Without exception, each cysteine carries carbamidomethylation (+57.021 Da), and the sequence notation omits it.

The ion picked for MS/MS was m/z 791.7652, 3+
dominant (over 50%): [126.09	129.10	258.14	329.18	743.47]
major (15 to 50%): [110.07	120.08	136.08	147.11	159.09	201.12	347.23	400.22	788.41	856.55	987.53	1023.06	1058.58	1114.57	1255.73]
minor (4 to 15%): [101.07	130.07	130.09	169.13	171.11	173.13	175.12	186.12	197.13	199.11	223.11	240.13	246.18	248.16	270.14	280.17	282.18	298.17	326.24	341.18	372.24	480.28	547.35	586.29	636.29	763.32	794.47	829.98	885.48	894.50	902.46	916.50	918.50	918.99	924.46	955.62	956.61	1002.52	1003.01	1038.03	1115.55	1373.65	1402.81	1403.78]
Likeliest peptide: [+42.0106]-SKAAWEAGKFGNEVIPVTVTVK 0.98
PTMs: acetylation on the N-terminus
Formula: C109H173N27O32
Explained intensity: 63%
Taxon: Homo sapiens
Observed mass: 2372.274 Da
Residues whose order the peaks leave open: S1-K2, G8-K9, G11-E13, P16-V17, T18-V19
What each peak is:
  329.18 b3
  743.47 y7
  258.14 b2
  129.10 y1-H2O
  400.22 b4
  147.11 y1
  856.55 y8
  120.08 imm. F
  1058.58 y20++
  347.23 y3
  201.12 internal-VT
  159.09 imm. W
  1023.06 y19++
  1255.73 y12
  987.53 y18++
  547.35 y5
  955.62 y9
  829.98 y16++
  186.12 internal-GK
  1402.81 y13
  372.24 y7++
  240.13 b2-H2O
  280.17 internal-PVT-H2O
  197.13 internal-PV
  246.18 y2
  130.09 y1-NH3
  794.47 y15++
  894.50 y17++
  173.13 internal-VT-CO
  169.13 internal-PV-CO
  586.29 b5
  298.17 internal-PVT

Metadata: Taxon: Homo sapiens. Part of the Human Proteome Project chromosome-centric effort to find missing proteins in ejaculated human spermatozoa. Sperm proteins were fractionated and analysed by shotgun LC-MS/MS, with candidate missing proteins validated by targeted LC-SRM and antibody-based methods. Sample details: material: ejaculated spermatozoa. Digestion: trypsin. Dissociation method: HCD.